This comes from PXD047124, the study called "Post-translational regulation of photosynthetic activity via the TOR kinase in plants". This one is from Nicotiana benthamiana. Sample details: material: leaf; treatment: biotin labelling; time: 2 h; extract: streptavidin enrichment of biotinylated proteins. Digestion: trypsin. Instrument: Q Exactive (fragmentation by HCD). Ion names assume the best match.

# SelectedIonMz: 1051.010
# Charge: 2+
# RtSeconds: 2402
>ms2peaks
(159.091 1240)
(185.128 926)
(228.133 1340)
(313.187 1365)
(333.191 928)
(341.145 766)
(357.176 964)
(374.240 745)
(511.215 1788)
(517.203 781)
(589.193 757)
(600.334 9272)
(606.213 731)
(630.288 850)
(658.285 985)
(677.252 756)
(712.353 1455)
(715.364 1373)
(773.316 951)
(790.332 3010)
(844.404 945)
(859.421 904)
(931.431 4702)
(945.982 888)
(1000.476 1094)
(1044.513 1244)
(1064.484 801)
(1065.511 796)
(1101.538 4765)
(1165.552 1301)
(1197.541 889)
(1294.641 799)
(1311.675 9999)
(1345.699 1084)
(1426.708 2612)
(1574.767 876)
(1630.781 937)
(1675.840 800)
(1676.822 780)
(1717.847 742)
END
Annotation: no assignments
Best candidate: unidentified
Observed mass: 2100.005 Da